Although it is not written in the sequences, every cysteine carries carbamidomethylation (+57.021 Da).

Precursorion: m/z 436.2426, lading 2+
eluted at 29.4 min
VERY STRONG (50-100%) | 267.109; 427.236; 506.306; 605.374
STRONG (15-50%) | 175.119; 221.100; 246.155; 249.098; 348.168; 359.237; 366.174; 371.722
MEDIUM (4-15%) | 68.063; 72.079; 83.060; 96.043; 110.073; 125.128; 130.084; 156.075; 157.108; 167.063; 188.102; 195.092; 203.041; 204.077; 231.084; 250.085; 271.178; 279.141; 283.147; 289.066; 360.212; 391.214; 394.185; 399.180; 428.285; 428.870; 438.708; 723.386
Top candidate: EHVFLAR [0.99]
Calculated monoisotopic mass: 870.4712 Da | Bonds covered: 6 of 6 | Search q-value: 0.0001 | Residues whose order the peaks leave open: none
Annotation: {"y1 +R": 175.119, "y2 +A": 246.155, "y3 +L": 359.237, "y4 +F": 506.306, "y5 +V": 605.374, "y6++ +H": 371.722, "b2 +EH": 267.109, "b3 +V": 366.174, "y1-H2O": 157.108, "b2-H2O": 249.098, "b3-H2O": 348.168, "parent-H2O++": 427.236, "immonium V": 72.079, "immonium H": 110.073}

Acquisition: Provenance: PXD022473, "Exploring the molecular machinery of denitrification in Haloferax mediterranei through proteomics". Sample origin: Haloferax mediterranei ATCC 33500. Sample details: strain: R-4 (ATCC 33500); material: membrane fraction (detergent micelles); genotype: wild type; treatment: anaerobic with 50 mM nitrate (denitrifying); time: 6 days anaerobic incubation; medium: 20% salt water with 0.5% yeast extract; extract: Triton X-100 solubilised membrane proteins; method: reversed-phase peptide LC, positive ESI QTOF, Auto MS/MS. Proteins were subjected to digestion with trypsin. Fragmentation | CID.